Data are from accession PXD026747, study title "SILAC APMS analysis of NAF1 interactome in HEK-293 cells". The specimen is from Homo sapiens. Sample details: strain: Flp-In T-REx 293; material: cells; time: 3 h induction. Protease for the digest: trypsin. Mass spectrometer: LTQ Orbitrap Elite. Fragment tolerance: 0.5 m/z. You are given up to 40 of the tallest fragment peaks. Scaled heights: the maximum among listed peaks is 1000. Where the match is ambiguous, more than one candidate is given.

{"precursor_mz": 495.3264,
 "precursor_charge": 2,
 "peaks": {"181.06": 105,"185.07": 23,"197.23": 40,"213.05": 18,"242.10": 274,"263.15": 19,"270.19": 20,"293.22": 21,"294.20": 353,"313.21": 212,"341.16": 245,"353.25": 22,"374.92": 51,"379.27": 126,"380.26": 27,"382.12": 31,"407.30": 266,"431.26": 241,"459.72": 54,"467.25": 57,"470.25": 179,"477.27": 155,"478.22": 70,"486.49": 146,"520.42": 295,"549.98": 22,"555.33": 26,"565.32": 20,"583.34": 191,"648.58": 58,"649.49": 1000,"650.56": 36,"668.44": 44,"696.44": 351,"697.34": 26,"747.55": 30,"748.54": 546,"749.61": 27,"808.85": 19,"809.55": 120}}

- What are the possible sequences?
  - AGLVELLLR(+6.02)	0.99

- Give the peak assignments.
  649.49 [y5], 748.54 [y6], 294.20 [y2], 696.44 [b7], 520.42 [y4], 242.10 [b3], 407.30 [y3], 341.16 [b4], 431.26 [y7++], 313.21 [a4], 583.34 [b6], 470.25 [b5], 486.49 [p-H2O++], 809.55 [b8], 181.06 [y1], 459.72 [y8++], 374.92 [y6++], 668.44 [a7], 650.56 [y5 13C], 749.61 [y6 13C], 697.34 [b7 13C], 555.33 [a6], 565.32 [b6-H2O]

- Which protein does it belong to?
  Beta-2-syntrophin (SNTB2, Q13425), residues 25 to 33.

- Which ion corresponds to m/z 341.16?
  The ion at m/z 341.16 is b4, corresponding to the first 4 residues (AGLV), charge 1+.